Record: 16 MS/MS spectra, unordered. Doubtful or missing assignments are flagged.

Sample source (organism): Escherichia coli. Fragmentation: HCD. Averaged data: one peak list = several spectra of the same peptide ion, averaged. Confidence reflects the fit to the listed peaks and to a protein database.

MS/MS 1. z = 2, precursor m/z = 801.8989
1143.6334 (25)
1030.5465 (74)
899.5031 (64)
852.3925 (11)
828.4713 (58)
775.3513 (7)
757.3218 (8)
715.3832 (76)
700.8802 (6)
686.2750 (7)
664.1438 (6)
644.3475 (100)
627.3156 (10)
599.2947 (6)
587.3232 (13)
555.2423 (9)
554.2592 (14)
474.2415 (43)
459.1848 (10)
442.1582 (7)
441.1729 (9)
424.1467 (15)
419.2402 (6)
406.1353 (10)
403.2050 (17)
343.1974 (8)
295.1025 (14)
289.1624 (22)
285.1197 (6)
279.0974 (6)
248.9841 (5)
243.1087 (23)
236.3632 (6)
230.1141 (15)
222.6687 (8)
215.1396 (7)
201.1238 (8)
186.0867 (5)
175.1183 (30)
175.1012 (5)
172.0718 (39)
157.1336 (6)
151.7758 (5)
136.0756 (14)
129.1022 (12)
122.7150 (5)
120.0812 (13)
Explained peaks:
mz,ion
175.12,y1
289.16,y3
403.21,y4
474.24,y5
587.32,y6
644.35,y7
715.38,y8
828.47,y9
899.50,y10
1030.55,y11
1143.63,y12
627.32,y7-NH3
442.16,b5-H2O
555.24,b6-H2O
686.28,b7-H2O
757.32,b8-H2O
172.07,internal-NG
186.09,internal-AN
243.11,internal-ANG
Suggested sequence: GN[Deamidated]ASEIMALAGIANGGR
Confidence: high, 99%
Next best: none found
Modified residues: deamidation on N2; Cleavages seen: 11 of 16

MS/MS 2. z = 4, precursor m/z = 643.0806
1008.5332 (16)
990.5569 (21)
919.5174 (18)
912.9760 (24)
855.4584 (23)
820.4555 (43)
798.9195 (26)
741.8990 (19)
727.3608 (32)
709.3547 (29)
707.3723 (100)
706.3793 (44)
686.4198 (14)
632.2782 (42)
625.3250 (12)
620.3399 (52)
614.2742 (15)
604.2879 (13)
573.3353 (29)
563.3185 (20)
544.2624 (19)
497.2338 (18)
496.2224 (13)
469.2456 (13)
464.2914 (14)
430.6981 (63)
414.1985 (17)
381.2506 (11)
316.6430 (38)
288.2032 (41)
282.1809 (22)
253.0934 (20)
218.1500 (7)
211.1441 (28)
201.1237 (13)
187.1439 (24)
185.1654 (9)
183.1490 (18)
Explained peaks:
mz,ion
464.29,y7++
706.38,y11++
741.90,y12++
798.92,y13++
855.46,y14++
912.98,y15++
253.09,b2
632.28,b5
316.64,b5++
430.70,b7++
544.26,b9++
614.27,b5-H2O
604.29,a5
414.20,internal-DLNA
Suggested sequence: HDIEHIDLNAPEEEIRQLLER
Confidence: fairly high, 90%
Next best: none found
Modified residues: none; Cleavages seen: 8 of 20

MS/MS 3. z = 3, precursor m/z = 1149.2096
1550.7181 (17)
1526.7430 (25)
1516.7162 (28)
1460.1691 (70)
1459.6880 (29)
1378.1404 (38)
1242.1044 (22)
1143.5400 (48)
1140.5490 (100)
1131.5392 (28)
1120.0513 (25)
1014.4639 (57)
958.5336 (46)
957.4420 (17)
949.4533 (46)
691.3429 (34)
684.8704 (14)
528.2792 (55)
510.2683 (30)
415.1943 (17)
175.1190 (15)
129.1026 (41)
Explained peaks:
mz,ion
175.12,y1
957.44,y8
1014.46,y9
684.87,y12++
949.45,y18++
1120.05,y21++
1378.14,y27++
1459.69,y28++
415.19,b4
528.28,b5
691.34,b6
510.27,b5-H2O
1143.54,prec-NH3+++
1460.17,y28++ isotope
Suggested sequence: GNDKLYGSEGADLLDGGEGNDLLKGGYGNDIYR
Confidence: fairly high, 90%
Next best: none found
Modified residues: none; Cleavages seen: 9 of 32

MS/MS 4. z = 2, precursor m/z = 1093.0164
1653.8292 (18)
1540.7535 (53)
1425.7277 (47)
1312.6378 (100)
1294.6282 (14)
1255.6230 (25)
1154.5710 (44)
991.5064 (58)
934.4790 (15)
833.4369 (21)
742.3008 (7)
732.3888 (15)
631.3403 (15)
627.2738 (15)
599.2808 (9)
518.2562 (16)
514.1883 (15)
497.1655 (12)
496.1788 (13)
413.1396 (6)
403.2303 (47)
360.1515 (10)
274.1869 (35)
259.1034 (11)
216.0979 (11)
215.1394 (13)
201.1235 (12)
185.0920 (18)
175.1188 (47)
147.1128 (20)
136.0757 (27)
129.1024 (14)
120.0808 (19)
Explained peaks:
mz,ion
175.12,y1
274.19,y2
403.23,y3
518.26,y4
631.34,y5
732.39,y6
833.44,y7
934.48,y8
991.51,y9
1154.57,y10
1255.62,y11
1312.64,y12
1425.73,y13
1540.75,y14
1653.83,y15
259.10,b3
1294.63,y12-H2O
413.14,b5-H2O
514.19,b6-H2O
627.27,b7-H2O
742.30,b8-H2O
215.14,internal-TL
136.08,imm(Y)
Suggested sequence: GNSGN[Deamidated]TLDLGTYGTTTLDEVR
Confidence: medium, 80%
Next best: GN[Deamidated]SGNTLDLGTYGTTTLDEVR - very low, 15%
The doubt is over which residue is modified.

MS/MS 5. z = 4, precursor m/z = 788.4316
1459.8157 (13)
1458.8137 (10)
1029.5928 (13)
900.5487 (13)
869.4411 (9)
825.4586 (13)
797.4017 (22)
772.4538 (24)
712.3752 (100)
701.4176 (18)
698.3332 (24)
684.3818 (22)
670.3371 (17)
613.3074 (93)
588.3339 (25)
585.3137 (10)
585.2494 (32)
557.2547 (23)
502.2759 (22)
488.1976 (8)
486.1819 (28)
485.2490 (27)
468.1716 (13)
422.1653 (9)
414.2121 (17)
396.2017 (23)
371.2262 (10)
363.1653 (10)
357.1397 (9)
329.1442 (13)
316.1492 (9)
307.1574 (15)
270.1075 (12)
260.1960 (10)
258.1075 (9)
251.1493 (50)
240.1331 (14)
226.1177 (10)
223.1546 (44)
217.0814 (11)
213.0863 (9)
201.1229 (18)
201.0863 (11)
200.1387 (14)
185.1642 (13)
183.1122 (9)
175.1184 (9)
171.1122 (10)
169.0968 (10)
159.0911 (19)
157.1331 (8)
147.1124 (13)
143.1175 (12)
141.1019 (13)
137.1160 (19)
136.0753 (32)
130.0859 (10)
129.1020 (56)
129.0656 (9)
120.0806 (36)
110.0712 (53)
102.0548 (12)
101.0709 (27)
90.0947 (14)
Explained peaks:
mz,ion
147.11,y1
260.20,y2
588.33,y5
701.42,y6
772.45,y7
900.55,y8
1029.59,y9
1458.81,y14
251.15,b2
414.21,b3
485.25,b4
613.31,b5
307.16,b5++
712.38,b6
825.46,b7
129.10,y1-H2O
130.09,y1-NH3
371.23,y3-NH3
396.20,b3-H2O
223.15,a2
585.31,a5
684.38,a6
141.10,internal-AP-CO
143.12,internal-VA-CO
169.10,internal-AP
171.11,internal-VA
183.11,internal-TV-H2O
200.14,internal-KA
201.09,internal-AE
201.12,internal-TV
213.09,internal-PN[Deamidated]
217.08,internal-SE
258.11,internal-EQ
270.11,internal-PN[Deamidated]G
316.15,internal-SEV
329.14,internal-AEQ
357.14,internal-PN[Deamidated]GS
363.17,internal-YAQ
486.18,internal-PN[Deamidated]GSE
585.25,internal-PN[Deamidated]GSEV
101.07,imm(Q)
102.05,imm(E)
110.07,imm(H)
136.08,imm(Y)
1459.82,y14 isotope
Suggested sequence: HIYAQVIAPN[Deamidated]GSEVLVAASTVEKAIAEQLK
Confidence: high, 99%
Next best: none found
Modified residues: deamidation on N10; Cleavages seen: 14 of 29

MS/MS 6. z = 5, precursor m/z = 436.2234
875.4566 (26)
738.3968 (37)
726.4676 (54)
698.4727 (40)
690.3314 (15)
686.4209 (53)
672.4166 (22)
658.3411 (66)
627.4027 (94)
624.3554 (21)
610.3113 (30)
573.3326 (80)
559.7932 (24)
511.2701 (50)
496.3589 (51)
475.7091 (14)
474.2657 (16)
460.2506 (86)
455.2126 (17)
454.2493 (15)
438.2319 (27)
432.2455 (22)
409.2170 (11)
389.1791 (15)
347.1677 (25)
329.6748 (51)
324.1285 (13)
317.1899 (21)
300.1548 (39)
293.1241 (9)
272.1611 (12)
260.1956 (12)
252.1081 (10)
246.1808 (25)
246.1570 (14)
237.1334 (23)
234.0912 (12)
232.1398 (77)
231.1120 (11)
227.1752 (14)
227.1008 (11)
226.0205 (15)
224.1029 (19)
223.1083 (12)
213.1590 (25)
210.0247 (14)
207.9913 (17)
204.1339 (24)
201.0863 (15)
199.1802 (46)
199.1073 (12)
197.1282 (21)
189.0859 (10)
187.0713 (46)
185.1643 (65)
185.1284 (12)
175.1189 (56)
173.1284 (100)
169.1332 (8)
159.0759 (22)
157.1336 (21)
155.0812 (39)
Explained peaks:
mz,ion
175.12,y1
246.16,y2
317.19,y3
454.25,y4
511.27,y5
624.36,y6
738.40,y7
875.46,y8
438.23,y8++
559.79,y11++
610.31,y12++
690.33,y13++
155.08,b2
224.10,b3-H2O
272.16,internal-SIA
Suggested sequence: GPSISIATAC[Carbamidomethyl]TSGVHNIGHAAR
Confidence: high, 99%
Next best: none found
Modified residues: carbamidomethylation on C10; Cleavages seen: 12 of 21

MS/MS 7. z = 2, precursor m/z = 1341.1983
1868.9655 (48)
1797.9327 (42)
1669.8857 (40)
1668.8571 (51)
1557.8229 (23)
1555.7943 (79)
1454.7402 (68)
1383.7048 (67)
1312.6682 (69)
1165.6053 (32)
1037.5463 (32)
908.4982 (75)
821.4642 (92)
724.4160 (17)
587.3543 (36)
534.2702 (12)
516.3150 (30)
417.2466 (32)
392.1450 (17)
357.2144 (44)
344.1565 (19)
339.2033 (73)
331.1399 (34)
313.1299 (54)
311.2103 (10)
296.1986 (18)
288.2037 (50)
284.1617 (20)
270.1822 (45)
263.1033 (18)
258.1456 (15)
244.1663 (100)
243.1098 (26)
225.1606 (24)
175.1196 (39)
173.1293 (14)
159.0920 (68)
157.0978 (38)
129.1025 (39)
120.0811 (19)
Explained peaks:
mz,ion
175.12,y1
288.20,y2
417.25,y3
516.32,y4
587.35,y5
724.42,y6
821.46,y7
908.50,y8
1037.55,y9
1165.61,y10
1312.67,y11
1383.70,y12
1454.74,y13
1555.79,y14
1797.93,y16
1868.97,y17
157.10,b2
270.18,b3
357.21,b4
339.20,b4-H2O
129.10,a2
243.11,internal-NQ
344.16,internal-TNQ
534.27,internal-PHAVE
120.08,imm(F)
Suggested sequence: GVLSLTNQAELTAAFQESPHAVEIR
Confidence: high, 99%
Next best: none found
Modified residues: none; Cleavages seen: 19 of 24

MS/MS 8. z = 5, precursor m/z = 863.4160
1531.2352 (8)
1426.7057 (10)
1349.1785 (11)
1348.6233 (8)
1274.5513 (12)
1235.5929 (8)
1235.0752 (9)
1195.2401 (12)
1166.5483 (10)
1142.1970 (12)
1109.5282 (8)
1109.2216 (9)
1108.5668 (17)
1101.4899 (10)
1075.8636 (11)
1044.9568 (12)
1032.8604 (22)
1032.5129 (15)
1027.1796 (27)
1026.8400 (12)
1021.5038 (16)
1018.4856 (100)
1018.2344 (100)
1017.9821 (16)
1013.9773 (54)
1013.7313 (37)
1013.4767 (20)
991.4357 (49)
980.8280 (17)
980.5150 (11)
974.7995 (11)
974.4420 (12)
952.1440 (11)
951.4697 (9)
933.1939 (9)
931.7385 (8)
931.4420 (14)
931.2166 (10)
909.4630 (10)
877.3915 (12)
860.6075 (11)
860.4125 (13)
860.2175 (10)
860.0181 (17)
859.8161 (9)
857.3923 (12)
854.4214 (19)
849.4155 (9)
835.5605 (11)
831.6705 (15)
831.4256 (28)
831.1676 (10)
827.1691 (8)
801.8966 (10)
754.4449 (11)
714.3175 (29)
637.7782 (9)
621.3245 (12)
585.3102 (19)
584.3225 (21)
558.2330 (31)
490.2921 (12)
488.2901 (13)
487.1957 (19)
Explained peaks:
mz,ion
584.32,y5
754.44,y7
854.42,y15++
980.52,y26+++
1013.48,y27+++
1032.51,y28+++
487.20,b4
558.23,b5
714.32,b7
877.39,b8
1166.55,b22++
1235.08,b23++
931.44,b26+++
1235.59,y21-H2O++
1101.49,b21-NH3++
859.82,prec-H2O^5
860.02,prec-NH3^5
860.22,prec-NH3^5 isotope
860.41,prec-NH3^5 2nd isotope
860.61,prec-NH3^5 3rd isotope
1032.86,y28+++ isotope
Suggested sequence: GYEHAGVYN[Deamidated]PEGVGGTHVMYVLHHADQPELYHGLPKDPK
Confidence: low, 60%
Next best: GYEHAGVYNPEGVGGTHVMYVLHHADQ[Deamidated]PELYHGLPKDPK - very low, 30%
The doubt is over which residue is modified.

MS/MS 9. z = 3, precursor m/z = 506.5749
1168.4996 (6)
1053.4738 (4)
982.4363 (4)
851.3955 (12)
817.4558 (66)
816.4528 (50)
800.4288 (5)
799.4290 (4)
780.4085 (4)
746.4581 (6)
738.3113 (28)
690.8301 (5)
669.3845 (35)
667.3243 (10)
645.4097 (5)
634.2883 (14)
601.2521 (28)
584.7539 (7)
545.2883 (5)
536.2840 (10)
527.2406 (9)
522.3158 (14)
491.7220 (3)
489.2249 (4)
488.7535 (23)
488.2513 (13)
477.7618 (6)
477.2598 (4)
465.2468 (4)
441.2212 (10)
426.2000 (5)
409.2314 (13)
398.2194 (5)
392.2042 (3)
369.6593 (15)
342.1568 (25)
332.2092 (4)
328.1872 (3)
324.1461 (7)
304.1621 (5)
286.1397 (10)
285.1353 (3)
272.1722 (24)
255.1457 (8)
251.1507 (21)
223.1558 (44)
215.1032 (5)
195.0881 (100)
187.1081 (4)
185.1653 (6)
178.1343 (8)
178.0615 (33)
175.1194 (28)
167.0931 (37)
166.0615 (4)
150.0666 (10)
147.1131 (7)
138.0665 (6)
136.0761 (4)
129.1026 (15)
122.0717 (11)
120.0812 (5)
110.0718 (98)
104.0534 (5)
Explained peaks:
mz,ion
175.12,y1
304.16,y2
441.22,y3
601.25,y4
738.31,y5
369.66,y5++
851.40,y6
426.20,y6++
982.44,y7
491.72,y7++
1053.47,y8
527.24,y8++
1168.50,y9
584.75,y9++
634.29,y10++
690.83,y11++
251.15,b2
465.25,b4
536.28,b5
667.32,b6
780.41,b7
332.21,b3-H2O
223.16,a2
187.11,internal-VD-CO
215.10,internal-VD
286.14,internal-VDA
328.19,internal-IVD
104.05,imm(M)
110.07,imm(H)
Suggested sequence: HIVDAMLHC[Carbamidomethyl]HER
Confidence: high, 99%
Next best: none found
Modified residues: carbamidomethylation on C9; Cleavages seen: 11 of 11

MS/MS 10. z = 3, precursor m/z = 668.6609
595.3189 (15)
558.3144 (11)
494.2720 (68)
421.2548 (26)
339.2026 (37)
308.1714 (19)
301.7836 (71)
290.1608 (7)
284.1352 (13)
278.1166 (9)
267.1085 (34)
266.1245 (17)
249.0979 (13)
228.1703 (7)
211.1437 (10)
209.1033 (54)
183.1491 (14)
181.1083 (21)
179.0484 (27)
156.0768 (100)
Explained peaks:
mz,ion
156.08,y1
284.14,y2
494.27,y4
595.32,y5
209.10,b2
308.17,b3
421.25,b4
558.31,b5
266.12,y2-H2O
267.11,y2-NH3
290.16,b3-H2O
181.11,a2
183.15,internal-PL-CO
211.14,internal-PL
339.20,internal-PLQ
Suggested sequence: HAVIHNQSNGSTYTPLQH
Confidence: fairly high, 90%
Next best: none found
Modified residues: none; Cleavages seen: 8 of 17

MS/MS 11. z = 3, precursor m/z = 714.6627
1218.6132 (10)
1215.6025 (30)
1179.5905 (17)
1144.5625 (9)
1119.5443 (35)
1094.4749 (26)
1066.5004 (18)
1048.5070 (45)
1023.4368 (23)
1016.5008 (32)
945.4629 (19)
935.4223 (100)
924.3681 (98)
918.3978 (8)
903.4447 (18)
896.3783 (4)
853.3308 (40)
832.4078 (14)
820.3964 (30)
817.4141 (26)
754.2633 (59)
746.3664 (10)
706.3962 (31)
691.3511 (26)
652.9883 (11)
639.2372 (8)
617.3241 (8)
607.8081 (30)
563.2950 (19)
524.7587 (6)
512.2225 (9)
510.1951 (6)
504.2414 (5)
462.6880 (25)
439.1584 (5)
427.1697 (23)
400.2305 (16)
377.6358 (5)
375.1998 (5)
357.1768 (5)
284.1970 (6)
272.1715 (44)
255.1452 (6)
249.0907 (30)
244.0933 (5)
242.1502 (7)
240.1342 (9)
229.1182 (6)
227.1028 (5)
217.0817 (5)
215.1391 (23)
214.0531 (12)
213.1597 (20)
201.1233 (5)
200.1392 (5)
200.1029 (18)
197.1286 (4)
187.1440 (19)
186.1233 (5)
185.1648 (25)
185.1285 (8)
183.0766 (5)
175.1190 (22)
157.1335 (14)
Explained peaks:
mz,ion
175.12,y1
272.17,y2
400.23,y3
563.30,y4
691.35,y5
820.40,y6
935.42,y7
1048.51,y8
524.76,y8++
1119.54,y9
1218.61,y10
439.16,b4
510.20,b5
639.24,b6
754.26,b7
377.64,b7++
853.33,b8
427.17,b8++
924.37,b9
462.69,b9++
1023.44,b10
512.22,b10++
1094.47,b11
255.15,y2-NH3
918.40,y7-NH3
896.38,a9
157.13,internal-AL-CO
185.13,internal-AL
201.12,internal-LN[Deamidated]-CO
229.12,internal-LN[Deamidated]
242.15,internal-AVA
284.20,internal-VAL
Suggested sequence: HDGEAEDVAVALN[Deamidated]EQYQPR
Confidence: high, 99%
Next best: none found
Modified residues: deamidation on N13; Cleavages seen: 15 of 18

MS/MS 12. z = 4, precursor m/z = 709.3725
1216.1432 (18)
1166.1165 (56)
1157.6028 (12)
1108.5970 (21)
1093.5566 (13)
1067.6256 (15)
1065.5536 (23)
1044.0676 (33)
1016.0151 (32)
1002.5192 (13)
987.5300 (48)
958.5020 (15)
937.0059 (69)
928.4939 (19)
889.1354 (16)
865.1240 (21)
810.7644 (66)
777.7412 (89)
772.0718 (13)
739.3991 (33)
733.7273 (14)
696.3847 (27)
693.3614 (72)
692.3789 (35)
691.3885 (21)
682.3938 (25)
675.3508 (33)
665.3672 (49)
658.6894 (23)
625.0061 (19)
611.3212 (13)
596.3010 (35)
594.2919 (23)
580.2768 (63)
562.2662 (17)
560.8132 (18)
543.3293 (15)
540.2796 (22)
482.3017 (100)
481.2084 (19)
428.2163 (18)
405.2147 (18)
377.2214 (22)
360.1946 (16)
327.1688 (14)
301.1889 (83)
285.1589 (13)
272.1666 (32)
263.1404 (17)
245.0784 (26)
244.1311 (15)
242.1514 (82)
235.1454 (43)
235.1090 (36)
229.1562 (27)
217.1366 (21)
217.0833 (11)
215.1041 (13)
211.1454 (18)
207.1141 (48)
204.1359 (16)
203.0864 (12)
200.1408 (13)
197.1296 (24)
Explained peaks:
mz,ion
204.14,y2
301.19,y3
560.81,y10++
937.01,y16++
625.01,y16+++
987.53,y17++
658.69,y17+++
1044.07,y18++
696.38,y18+++
1108.60,y19++
739.40,y19+++
1166.12,y20++
777.74,y20+++
810.76,y21+++
865.12,y22+++
242.15,b3
405.21,b4
928.49,y16-NH3++
1157.60,y20-NH3++
377.22,a4
272.17,internal-GTL
327.17,internal-TQP
Suggested sequence: GLAYVDELTPEQIREYRGTLTQPGK
Confidence: fairly high, 90%
Next best: none found
Modified residues: none; Cleavages seen: 10 of 24

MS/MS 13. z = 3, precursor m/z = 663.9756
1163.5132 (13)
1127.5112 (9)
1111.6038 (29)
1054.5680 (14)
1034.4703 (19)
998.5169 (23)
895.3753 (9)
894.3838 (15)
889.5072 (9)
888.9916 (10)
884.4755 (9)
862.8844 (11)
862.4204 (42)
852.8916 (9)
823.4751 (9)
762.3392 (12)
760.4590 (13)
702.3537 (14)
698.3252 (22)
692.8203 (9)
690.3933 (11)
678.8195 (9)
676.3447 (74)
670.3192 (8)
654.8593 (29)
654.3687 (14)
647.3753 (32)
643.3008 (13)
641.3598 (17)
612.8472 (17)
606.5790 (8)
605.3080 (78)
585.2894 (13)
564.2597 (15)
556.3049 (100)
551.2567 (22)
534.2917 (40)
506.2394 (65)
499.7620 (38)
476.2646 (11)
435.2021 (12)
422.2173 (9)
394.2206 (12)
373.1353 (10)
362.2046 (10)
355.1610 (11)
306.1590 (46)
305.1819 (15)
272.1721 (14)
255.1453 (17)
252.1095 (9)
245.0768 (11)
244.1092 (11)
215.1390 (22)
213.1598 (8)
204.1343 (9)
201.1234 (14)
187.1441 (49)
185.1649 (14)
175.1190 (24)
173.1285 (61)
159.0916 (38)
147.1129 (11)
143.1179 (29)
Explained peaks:
mz,ion
175.12,y1
306.16,y2
435.20,y3
506.24,y4
605.31,y5
676.34,y6
862.42,y7
1034.47,y9
1163.51,y10
852.89,y14++
143.12,a2
159.09,imm(W)
Suggested sequence: GLN[Deamidated]HEFKEGDWAVAEMR
Confidence: high, 99%
Next best: none found
Modified residues: deamidation on N3; Cleavages seen: 10 of 16

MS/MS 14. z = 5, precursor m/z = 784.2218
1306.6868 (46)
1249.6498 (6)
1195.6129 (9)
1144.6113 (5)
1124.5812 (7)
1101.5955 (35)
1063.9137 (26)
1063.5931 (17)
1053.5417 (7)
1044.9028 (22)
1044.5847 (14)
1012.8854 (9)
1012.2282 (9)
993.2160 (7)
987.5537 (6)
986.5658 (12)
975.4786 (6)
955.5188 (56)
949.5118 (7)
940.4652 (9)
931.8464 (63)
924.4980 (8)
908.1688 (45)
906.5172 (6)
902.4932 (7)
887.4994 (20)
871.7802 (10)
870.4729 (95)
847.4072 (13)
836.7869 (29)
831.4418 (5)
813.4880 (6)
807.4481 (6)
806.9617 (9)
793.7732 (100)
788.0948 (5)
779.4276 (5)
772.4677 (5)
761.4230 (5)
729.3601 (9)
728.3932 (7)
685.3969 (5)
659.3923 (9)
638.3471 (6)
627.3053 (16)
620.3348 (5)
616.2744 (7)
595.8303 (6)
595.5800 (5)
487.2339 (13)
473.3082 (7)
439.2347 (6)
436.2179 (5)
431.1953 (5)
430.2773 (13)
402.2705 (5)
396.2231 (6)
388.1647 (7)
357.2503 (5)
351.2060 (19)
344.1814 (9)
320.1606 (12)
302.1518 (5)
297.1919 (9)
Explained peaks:
mz,ion
430.28,y4
351.21,y6++
806.96,y14++
1063.59,y18++
728.39,y19+++
761.42,y20+++
793.77,y21+++
836.79,y22+++
870.47,y23+++
908.17,y24+++
931.85,y25+++
955.52,y26+++
993.22,y27+++
1012.23,y28+++
1044.58,y29+++
388.16,b4
487.23,b5
616.27,b6
729.36,b7
940.47,b10
1053.54,b11
1124.58,b12
1195.61,b13
302.15,internal-AMV
344.18,internal-LTE
431.20,internal-AMVE
1044.90,y29+++ isotope
Suggested sequence: GQAMVEIGPGLAALTEPVGERLDQLTVIELDRDLAAR
Confidence: high, 99%
Next best: none found
Modified residues: none; Cleavages seen: 19 of 36

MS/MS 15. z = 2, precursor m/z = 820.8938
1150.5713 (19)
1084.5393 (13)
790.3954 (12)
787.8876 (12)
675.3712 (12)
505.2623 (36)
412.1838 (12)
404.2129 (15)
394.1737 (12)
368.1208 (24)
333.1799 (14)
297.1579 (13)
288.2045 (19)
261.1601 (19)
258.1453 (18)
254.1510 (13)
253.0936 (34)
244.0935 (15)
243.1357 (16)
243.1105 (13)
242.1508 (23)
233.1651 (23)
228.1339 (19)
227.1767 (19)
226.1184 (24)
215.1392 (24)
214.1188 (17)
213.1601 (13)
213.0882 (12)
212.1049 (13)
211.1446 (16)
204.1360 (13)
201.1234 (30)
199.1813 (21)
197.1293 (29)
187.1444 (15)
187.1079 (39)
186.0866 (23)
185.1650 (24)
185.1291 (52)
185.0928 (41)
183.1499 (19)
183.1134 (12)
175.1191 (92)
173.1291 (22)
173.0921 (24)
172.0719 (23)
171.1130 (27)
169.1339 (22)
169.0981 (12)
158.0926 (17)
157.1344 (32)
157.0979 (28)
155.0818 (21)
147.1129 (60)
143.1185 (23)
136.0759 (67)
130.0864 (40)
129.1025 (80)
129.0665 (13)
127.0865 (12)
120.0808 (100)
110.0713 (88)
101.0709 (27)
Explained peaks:
mz,ion
147.11,y1
333.18,y3
404.21,y4
505.26,y5
675.37,y7
790.40,y8
1084.54,y10
244.09,b3
129.10,y1-H2O
130.09,y1-NH3
258.15,y2-H2O
120.08,imm(F)
Suggested sequence: GN[Deamidated]AN[Deamidated]VVFFDGITAGEK
Confidence: high, 99%
Next best: none found
Modified residues: deamidation on N2 and deamidation on N4; Cleavages seen: 8 of 15

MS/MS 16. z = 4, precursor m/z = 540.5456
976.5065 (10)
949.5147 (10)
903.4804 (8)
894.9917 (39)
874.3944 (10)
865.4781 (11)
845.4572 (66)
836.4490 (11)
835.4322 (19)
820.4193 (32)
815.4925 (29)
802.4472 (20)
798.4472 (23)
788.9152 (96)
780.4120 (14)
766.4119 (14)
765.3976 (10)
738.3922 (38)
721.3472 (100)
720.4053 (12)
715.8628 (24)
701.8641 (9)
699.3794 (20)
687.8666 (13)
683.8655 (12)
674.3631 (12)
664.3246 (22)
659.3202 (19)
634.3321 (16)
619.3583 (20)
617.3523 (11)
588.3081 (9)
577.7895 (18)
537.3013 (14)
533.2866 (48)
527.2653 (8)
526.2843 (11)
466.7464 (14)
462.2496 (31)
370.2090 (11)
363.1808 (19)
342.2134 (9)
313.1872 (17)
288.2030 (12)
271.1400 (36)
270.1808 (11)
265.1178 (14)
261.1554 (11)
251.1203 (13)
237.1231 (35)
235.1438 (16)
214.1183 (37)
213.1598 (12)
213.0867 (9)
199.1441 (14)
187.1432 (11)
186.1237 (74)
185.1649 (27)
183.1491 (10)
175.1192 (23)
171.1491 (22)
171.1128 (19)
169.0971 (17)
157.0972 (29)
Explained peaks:
mz,ion
537.30,y4
674.36,y5
687.87,y12++
738.39,y13++
788.92,y14++
526.28,y14+++
845.46,y15++
894.99,y16++
157.10,b2
836.45,y15-H2O++
Suggested sequence: GVN[Deamidated]VVLTTGRPYAGVHNYLK
Confidence: fairly high, 90%
Next best: none found
Modified residues: deamidation on N3; Cleavages seen: 8 of 19